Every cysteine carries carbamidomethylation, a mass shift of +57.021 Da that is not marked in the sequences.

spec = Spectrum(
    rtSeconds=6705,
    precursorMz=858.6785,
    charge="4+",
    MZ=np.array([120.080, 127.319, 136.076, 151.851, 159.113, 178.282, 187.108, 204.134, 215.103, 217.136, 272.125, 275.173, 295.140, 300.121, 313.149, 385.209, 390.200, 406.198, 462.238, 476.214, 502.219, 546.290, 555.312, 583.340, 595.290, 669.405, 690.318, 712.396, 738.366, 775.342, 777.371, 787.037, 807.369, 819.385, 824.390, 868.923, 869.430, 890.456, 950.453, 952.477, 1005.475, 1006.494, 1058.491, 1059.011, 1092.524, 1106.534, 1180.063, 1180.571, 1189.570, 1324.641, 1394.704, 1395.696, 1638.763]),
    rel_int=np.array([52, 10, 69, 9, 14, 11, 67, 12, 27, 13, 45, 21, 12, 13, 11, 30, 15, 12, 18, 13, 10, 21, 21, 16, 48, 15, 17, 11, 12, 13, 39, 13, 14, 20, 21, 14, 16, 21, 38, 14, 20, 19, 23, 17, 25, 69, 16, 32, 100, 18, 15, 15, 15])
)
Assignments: 120.080 is Imm-F | 136.076 is Imm-Y | 187.108 is a2 | 204.134 is y2 | 215.103 is b2 | 272.125 is b3 | 275.173 is y3 | 385.209 is b4 | 390.200 is y4 | 406.198 is internal EIY | 476.214 is internal PSQY | 546.290 is y6 | 555.312 is b6 | 787.037 is y21³⁺ | 819.385 is y15²⁺ | 824.390 is y8 | 868.923 is y16²⁺ | 869.430 is y16²⁺ M+1 | 950.453 is y17²⁺ | 952.477 is y9 | 1005.475 is y18-H2O²⁺ | 1106.534 is y20²⁺ | 1180.063 is y21²⁺ | 1180.571 is y21²⁺ M+1 | 1394.704 is y13 | 1395.696 is y13 M+1
Best candidate: DVGIVALEIYFPSQYVDQAELEKYDGVDAGK
Estimated confidence: 99%
Alternative assignments: nothing close
Mods: none
Mass error: +0.8 ppm
From protein: Hydroxymethylglutaryl-CoA synthase, cytoplasmic (Hmgcs1, P17425)
Protein positions: 16-46

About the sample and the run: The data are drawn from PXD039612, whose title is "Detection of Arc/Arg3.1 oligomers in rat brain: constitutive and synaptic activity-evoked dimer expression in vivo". Species: Rattus norvegicus. Protease for the digest: trypsin. The fragmentation method was HCD, and the measurements were made on Orbitrap Exploris 480.